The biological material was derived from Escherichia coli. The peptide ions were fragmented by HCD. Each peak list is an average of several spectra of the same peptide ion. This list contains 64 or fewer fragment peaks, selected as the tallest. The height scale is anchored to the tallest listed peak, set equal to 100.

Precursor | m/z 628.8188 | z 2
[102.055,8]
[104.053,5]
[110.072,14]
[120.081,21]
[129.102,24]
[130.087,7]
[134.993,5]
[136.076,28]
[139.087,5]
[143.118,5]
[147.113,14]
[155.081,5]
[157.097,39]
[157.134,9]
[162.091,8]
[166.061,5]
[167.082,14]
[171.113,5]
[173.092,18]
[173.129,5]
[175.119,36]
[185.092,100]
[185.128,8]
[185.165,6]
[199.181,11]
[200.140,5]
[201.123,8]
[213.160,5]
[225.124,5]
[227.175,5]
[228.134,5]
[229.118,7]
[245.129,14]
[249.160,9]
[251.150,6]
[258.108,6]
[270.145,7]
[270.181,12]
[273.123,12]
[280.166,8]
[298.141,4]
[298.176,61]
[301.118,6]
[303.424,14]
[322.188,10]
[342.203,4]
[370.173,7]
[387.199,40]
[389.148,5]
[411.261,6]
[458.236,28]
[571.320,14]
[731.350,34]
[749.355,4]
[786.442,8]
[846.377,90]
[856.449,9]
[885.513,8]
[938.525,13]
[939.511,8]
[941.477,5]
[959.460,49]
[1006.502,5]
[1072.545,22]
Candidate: [+42.0106]-AALIDC[+57.0215]LAPDR (prob. 99%)
PTMs: acetylation on the N-terminus and carbamidomethylation on C6; Formula: C53H89N15O18S; Bond coverage: 8 of 10; Protein: Outer membrane protein A (ompA, P0A910); Protein positions: 318-328; Organism: Escherichia coli
Peak identities: b2 = 185.092 | y7 = 846.377 | b3 = 298.176 | y8 = 959.460 | y3 = 387.199 | a2 = 157.097 | y1 = 175.119 | y6 = 731.350 | y4 = 458.236 | y9 = 1072.545 | b2-H2O = 167.082 | y5 = 571.320 | y2-NH3 = 273.123 | a3 = 270.181 | int(LI-CO) = 199.181 | int(AL-CO) = 157.134 | int(ID-CO) = 201.123 | int(AL) = 185.128 | b3-H2O = 280.166 | int(ID) = 229.118 | y3-NH3 = 370.173 | b4 = 411.261 | int(LI) = 227.175 | int(IDC[+57.0215]) = 389.148 | int(LID) = 342.203